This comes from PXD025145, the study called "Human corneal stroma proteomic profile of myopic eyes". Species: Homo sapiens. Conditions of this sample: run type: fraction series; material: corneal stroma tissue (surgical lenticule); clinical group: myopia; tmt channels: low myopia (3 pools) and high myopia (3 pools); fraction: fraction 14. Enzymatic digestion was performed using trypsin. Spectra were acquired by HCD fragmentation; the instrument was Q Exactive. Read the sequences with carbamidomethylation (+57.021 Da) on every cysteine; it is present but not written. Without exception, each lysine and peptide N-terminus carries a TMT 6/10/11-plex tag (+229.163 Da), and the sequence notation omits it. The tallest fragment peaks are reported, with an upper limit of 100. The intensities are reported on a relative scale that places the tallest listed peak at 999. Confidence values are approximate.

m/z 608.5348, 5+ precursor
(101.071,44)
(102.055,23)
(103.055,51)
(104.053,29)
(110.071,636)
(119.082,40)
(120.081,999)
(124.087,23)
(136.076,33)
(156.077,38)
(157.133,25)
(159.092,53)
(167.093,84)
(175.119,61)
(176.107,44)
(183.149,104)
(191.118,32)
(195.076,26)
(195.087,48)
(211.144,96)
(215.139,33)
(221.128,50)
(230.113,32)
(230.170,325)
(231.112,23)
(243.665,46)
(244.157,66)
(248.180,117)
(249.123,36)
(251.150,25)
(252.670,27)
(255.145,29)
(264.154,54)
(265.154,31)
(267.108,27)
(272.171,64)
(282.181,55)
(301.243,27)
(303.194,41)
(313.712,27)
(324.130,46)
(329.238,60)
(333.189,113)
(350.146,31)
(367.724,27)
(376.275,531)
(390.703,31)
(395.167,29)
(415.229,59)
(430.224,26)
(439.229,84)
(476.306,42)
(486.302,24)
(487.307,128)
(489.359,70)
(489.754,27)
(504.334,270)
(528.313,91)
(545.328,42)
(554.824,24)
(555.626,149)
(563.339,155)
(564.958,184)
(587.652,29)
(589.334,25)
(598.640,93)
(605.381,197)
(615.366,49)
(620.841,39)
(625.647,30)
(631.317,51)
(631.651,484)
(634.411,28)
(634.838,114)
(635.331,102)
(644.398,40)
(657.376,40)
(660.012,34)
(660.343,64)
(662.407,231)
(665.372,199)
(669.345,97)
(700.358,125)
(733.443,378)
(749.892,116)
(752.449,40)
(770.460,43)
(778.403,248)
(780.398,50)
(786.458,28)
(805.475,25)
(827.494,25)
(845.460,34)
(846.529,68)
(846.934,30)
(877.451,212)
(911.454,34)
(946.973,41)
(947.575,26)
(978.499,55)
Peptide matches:
#1 KGETFSCMVGHEALPLAFTQK (99%)
Precursor mass error: +1.3 ppm; Explained intensity: 59%; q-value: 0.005
Labelled peaks: y1 +K at 376.275, y2 +Q at 504.334, y2++ at 252.670, y3 +T at 605.381, y3++ at 303.194, y4 +F at 752.449, b6++ at 554.824, b7++ +C at 634.838, b8++ +M at 700.358, b9++ +V at 749.892, b10++ +G at 778.403, b11++ +H at 846.934, b11+++ at 564.958, b12++ +E at 911.454, b13++ +A at 946.973, b13+++ at 631.651, b14+++ +L at 669.345, y2-NH3 at 487.307, y2-NH3++ at 244.157, y4-H2O++ at 367.724, y5-H2O at 805.475, GH-CO internal at 167.093, LP-CO internal at 183.149, GH internal at 195.087, LP internal at 211.144, TF-CO internal at 221.128, TQ internal at 230.113, TF-H2O internal at 231.112, TF internal at 249.123, HE internal at 267.108, ALP internal at 282.181, GHE internal at 324.130, GHEA internal at 395.167, immonium Q at 101.071, immonium E at 102.055, immonium M at 104.053, immonium H at 110.071, immonium F at 120.081, tag ion at 230.170